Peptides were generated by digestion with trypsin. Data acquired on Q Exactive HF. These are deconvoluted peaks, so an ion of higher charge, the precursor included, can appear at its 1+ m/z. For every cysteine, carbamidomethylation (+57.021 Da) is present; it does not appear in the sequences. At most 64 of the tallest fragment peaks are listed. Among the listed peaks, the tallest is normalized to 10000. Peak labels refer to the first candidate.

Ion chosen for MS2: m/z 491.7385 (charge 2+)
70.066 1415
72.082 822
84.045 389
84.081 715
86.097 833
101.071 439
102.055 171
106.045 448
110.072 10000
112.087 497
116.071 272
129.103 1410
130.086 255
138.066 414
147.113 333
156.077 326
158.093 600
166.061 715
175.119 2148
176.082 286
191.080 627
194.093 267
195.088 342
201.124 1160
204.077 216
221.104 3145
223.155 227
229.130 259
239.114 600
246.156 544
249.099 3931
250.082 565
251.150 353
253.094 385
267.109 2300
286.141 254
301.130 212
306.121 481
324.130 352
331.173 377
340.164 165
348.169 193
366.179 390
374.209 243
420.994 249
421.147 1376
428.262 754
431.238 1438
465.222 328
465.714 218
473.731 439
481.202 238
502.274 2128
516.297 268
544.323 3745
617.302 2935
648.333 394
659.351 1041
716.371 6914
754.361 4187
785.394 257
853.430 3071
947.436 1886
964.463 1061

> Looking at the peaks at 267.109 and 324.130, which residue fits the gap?
Difference 57.021, in line with glycine (G) (residue mass 57.021).

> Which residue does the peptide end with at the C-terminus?
R, arginine.

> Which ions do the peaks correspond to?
{"y1+": 175.119, "y2+": 246.156, "y4+": 431.238, "y5+": 544.323, "y6+": 659.351, "y7+": 716.371, "y8+": 853.430, "b2+": 267.109, "b3+": 324.130, "y1-NH3+": 158.093, "y2-NH3+": 229.130, "b2-H2O+": 249.099, "b3-H2O+": 306.121, "b4-H2O+": 421.147, "a1+": 102.055, "a2+": 239.114, "HG internal": 195.088, "GDL internal": 286.141, "imm E-H2O": 84.045, "imm L/I": 86.097, "imm Q": 101.071, "imm H": 110.072, "imm R-NH3": 112.087}

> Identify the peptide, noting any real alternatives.
EHGDLGQAR (99%)

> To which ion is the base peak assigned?
The annotation at m/z 110.072 is imm H, which stands for the immonium ion of histidine.

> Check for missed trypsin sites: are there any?
No, none.

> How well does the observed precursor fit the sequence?
Using the theoretical m/z of 491.7387, one obtains an error of -0.4 ppm.

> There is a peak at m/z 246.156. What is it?
The peak at m/z 246.156 is y2+: the last 2 residues (AR), charge 1+.